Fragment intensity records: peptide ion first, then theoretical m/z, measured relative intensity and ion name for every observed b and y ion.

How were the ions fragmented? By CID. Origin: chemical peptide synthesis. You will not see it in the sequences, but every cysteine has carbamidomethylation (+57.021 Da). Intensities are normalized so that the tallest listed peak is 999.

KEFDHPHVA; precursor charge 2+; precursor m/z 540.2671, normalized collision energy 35
189.123 59 y2, 326.182 88 y3, 377.680 59 b6++, 423.235 411 y4, 446.209 646 b7++, 476.220 59 y8++,
495.743 999 b8++, 520.240 353 b4, 560.294 147 y5, 657.299 323 b5, 675.321 29 y6, 754.352 881 b6,
822.389 118 y7, 891.411 881 b7, 951.432 118 y8

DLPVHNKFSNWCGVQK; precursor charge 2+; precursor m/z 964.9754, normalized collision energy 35
431.261 45 y4, 562.298 57 b5, 563.261 23 y9++, 576.793 34 b10++, 591.292 68 y5, 676.341 57 b6,
752.859 284 y12++, 777.371 68 y6, 778.359 148 b13++, 802.394 23 y13++, 804.436 45 b7, 850.920 999 y14++,
891.414 57 y7, 951.505 11 b8, 978.446 91 y8, 1038.537 23 b9, 1125.515 125 y9, 1152.580 34 b10,
1253.609 68 y10, 1338.659 34 b11, 1367.652 79 y11, 1504.711 23 y12, 1654.779 11 b14

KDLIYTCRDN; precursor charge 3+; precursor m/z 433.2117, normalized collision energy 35
282.613 166 y4++, 317.184 250 b5++, 333.137 749 y5++, 357.213 83 b3, 367.708 666 b6++, 404.189 250 y3,
414.669 749 y6++, 470.297 666 b4, 471.211 250 y7++, 525.774 416 b8++, 564.219 583 y4, 583.287 666 b9++,
585.266 999 y9++, 633.361 500 b5, 665.267 416 y5

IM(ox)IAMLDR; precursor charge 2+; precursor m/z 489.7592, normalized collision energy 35
175.119 30 y1, 261.127 290 b2, 290.146 40 y2, 374.211 160 b3, 403.230 100 y3, 433.217 130 y7++,
445.248 100 b4, 534.270 160 y4, 576.288 40 b5, 605.308 440 y5, 689.372 30 b6, 718.392 999 y6,
804.399 30 b7, 865.427 60 y7

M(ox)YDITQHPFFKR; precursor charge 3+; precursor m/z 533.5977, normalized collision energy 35
175.119 23 y1, 311.106 70 b2, 347.705 139 y5++, 416.235 139 y6++, 426.133 93 b3, 450.282 23 y3,
453.195 70 b7++, 480.264 46 y7++, 501.721 23 b8++, 587.330 349 y9++, 644.844 999 y10++, 694.404 209 y5,
726.375 232 y11++, 768.323 46 b6, 831.462 46 y6